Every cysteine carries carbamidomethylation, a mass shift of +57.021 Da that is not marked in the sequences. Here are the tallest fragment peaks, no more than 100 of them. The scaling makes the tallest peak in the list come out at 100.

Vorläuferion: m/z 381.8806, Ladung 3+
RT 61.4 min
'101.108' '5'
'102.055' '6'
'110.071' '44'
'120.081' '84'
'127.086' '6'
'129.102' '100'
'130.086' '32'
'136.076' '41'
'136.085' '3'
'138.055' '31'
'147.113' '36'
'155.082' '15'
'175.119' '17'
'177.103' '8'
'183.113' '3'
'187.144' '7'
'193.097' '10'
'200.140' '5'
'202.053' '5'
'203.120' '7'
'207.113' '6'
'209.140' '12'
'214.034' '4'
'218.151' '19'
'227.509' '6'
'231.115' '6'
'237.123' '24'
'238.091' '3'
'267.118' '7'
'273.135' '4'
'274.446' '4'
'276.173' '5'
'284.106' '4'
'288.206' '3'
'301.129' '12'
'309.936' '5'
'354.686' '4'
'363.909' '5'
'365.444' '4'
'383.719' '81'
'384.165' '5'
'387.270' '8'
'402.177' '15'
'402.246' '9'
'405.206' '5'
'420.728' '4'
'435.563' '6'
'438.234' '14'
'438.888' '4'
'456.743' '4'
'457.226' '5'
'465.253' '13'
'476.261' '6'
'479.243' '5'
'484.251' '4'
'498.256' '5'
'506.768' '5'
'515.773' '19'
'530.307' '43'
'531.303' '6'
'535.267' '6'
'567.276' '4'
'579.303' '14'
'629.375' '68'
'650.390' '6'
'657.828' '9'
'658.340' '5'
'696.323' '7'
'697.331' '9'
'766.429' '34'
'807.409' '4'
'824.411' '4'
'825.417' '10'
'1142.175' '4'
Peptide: ITYHVQNLR, probability 99%
Mods: none
Formula: C51H82N16O14
Share of listed intensity explained: 39%
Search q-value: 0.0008
Neutral mass: 1142.620 Da
Residues whose order the peaks leave open: none
Fragment assignments: y1+ (175.119), y2+ (288.206), y3+ (402.246), y4+ (530.307), y5+ (629.375), y6+ (766.429), y6++ (383.719), y7++ (465.253), y8++ (515.773), y7-NH3++ (456.743), y8-H2O++ (506.768), b8-H2O++ (476.261), a2+ (187.144), internal-TYH-H2O (384.165), internal-TYH (402.177), imm. H (110.071), imm. Y (136.076)
Probably mixed in: AM[Oxidation]FGFKKEEGYAK, charge 4, m/z 381.19; its peaks: y1+ (147.113), y2+ (218.151), y4+ (438.234), y5+ (567.276), y6+ (696.323), y7+ (824.411)

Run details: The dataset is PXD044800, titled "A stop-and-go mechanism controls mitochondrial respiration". Species: Saccharomyces cerevisiae. Proteolysis: trypsin. Instrument for these spectra: Orbitrap Exploris 480.